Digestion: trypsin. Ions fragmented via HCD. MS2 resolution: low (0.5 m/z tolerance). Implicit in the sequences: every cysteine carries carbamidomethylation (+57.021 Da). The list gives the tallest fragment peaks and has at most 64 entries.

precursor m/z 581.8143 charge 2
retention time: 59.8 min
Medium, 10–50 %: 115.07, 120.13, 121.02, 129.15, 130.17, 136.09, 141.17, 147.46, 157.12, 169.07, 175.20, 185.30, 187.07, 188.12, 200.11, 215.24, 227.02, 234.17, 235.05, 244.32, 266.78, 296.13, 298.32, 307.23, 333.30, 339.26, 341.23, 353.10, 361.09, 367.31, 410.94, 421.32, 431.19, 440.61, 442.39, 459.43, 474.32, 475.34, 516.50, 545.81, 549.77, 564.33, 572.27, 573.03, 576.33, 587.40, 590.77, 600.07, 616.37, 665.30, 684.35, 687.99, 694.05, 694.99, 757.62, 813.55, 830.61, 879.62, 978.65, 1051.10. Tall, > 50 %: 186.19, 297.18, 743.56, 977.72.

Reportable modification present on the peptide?
Negative.

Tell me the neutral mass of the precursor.
The expression (m/z − 1.00728) × 2 evaluates to 1161.614 Da.

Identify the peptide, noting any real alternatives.
GQFSGVIIEGR, very strong, 99%

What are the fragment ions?
| m/z | ion |
|---|---|
| 120.13 | immonium F |
| 157.12 | y1-H2O |
| 169.07 | b2-NH3 |
| 175.20 | y1 |
| 186.19 | b2 |
| 215.24 | y2-NH3 |
| 333.30 | b3 |
| 474.32 | y4 |
| 573.03 | prec-H2O++ |
| 576.33 | b6 |
| 587.40 | y5 |
| 743.56 | y7 |
| 813.55 | y8-NH3 |
| 830.61 | y8 |
| 977.72 | y9 |
| 978.65 | y9 isotope |